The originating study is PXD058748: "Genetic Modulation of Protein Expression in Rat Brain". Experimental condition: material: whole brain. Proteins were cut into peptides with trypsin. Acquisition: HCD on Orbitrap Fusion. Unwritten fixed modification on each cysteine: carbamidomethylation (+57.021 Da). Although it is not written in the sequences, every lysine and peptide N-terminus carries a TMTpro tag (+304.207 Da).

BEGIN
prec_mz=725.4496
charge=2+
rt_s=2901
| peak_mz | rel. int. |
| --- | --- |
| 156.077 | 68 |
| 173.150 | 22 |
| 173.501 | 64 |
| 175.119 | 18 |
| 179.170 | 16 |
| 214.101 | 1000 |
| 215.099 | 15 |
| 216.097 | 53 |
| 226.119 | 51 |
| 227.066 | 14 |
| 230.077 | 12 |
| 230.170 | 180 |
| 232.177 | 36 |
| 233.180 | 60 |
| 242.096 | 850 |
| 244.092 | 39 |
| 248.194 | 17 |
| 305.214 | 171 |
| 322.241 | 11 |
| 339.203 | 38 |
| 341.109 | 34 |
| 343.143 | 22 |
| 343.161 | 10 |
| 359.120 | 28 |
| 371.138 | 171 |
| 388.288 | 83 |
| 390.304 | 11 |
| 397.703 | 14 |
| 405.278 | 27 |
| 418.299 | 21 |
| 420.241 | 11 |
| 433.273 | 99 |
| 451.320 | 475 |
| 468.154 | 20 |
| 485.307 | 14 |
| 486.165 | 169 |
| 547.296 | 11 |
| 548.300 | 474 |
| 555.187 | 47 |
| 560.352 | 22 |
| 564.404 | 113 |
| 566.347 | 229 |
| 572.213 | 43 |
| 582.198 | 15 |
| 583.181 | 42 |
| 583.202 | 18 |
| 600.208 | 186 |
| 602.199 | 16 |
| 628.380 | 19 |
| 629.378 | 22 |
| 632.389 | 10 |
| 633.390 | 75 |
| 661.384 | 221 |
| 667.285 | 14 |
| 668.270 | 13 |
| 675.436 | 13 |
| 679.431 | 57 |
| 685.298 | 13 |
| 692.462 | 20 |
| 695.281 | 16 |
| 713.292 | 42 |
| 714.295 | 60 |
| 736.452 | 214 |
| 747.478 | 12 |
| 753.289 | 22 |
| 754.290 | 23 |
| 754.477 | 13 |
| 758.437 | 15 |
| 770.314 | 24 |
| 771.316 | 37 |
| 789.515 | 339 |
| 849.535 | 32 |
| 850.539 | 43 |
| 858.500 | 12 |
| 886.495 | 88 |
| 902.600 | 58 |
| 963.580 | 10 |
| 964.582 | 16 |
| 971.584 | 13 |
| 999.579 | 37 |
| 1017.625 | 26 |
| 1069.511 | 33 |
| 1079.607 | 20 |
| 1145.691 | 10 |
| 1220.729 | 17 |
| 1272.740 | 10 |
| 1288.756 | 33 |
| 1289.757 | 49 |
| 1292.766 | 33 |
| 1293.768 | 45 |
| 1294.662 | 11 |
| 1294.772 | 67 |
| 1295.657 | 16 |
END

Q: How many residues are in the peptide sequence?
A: Its length is 7 residues.

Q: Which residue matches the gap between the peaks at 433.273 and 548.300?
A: Spacing 115.027 -> aspartate (D), residue mass 115.027.

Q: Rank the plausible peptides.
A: QDLPQIK - secure

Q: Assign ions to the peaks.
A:
305.214,tag ion
339.203,int LPQ
405.278,a1
433.273,b1
451.320,y1
548.300,b2
564.404,y2
633.390,a3
661.384,b3
675.436,y3-NH3
692.462,y3
758.437,b4
789.515,y4
858.500,a5
886.495,b5
902.600,y5
971.584,a6
999.579,b6
1017.625,y6

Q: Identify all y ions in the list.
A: y1, y2, y3, y4, y5 and y6.